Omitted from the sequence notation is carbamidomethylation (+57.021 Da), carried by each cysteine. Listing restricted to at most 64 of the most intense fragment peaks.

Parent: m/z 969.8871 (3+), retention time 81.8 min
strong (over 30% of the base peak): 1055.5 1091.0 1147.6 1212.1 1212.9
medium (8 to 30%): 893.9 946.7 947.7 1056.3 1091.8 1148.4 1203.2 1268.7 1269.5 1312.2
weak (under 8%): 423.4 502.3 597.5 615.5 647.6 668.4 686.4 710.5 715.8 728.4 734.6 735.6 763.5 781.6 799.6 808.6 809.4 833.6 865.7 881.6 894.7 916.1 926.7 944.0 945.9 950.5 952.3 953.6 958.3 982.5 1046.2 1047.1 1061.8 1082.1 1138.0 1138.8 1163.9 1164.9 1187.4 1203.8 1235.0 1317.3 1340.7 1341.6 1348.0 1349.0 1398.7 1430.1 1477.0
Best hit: LN(deam)GSIELAPLIGLADRIVDIVSTGQTLK (20%); else LNGSIELAPLIGLADRIVDIVSTGQ(deam)TLK (5%)
The fragments leave the site open.
Precursor neutral mass: 2906.639 Da
Identified fragments under the best match:
597.5 b6-H2O
615.5 b6
647.6 y6
710.5 b7-H2O
728.4 b7
734.6 y7
735.6 y7 isotope
781.6 b8-H2O
799.6 b8
833.6 y8
893.9 y17++
946.7 y9
947.7 y9 isotope
1055.5 y20++
1061.8 y10
1091.0 y21++
1147.6 y22++
1203.2 y23-H2O++ or y23-NH3++
1212.1 y23++
1268.7 y24++
1312.2 y25++
1340.7 y26++
1430.1 y13

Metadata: organism=Bacillus subtilis subsp. subtilis str. 168. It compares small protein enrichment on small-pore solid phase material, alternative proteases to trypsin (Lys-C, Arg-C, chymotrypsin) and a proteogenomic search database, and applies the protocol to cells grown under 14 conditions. Sample conditions: strain: 168 trp+; material: cells (intracellular proteins); extract: Lys-C digest; method: LTQ Orbitrap Elite, CID. The enzyme used for digestion was trypsin. Fragmentation method: CID. MS2 resolution: low (0.5 m/z tolerance).